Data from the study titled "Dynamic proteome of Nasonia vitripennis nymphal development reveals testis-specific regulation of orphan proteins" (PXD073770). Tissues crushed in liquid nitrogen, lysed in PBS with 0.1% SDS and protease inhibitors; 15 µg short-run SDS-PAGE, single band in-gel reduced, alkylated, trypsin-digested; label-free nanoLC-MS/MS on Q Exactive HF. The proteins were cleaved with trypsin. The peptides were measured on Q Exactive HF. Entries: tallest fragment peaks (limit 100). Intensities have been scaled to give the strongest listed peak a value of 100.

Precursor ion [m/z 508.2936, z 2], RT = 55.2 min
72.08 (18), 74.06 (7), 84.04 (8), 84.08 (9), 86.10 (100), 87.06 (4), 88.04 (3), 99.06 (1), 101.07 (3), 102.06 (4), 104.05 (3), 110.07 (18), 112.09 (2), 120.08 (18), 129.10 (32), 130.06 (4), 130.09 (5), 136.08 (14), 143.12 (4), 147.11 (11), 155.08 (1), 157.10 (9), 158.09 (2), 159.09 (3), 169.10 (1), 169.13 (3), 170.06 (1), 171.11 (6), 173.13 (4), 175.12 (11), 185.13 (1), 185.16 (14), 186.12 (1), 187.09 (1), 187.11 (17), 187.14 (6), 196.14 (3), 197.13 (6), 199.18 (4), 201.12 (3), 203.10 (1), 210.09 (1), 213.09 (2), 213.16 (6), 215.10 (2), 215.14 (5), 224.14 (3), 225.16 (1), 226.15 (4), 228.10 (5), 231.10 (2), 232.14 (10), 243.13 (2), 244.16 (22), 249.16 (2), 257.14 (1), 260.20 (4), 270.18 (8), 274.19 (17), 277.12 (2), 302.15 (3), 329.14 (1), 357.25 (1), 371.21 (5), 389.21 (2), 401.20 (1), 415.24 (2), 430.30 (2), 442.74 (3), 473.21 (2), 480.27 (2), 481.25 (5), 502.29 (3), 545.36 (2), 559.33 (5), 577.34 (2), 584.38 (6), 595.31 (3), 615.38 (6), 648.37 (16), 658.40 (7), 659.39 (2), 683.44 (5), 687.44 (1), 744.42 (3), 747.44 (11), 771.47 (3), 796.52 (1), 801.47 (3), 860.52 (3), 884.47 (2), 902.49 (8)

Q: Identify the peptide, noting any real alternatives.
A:
1. IGTELIDVR (99%)

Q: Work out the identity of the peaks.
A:
* 175.12 = y(1)
* 274.19 = y(2)
* 389.21 = y(3)
* 502.29 = y(4)
* 615.38 = y(5)
* 744.42 = y(6)
* 902.49 = y(8)
* 171.11 = b(2)
* 401.20 = b(4)
* 158.09 = y(1)-NH3
* 371.21 = y(3)-H2O
* 884.47 = y(8)-H2O
* 442.74 = y(8)-H2O(2+)
* 143.12 = a(2)
* 244.16 = a(3)
* 72.08 = immonium V
* 74.06 = immonium T
* 84.04 = immonium E-H2O
* 86.10 = immonium L/I
* 88.04 = immonium D
* 102.06 = immonium E
* 112.09 = immonium R-NH3
Probably mixed in: GVIVAM(ox)GILK/2 at m/z 508.81, with y(1) 147.11, b(2) 157.10, y(2) 260.20, b(3) 270.18, y(4) 430.30, y(5) 577.34, y(6) 648.37, y(7) 747.44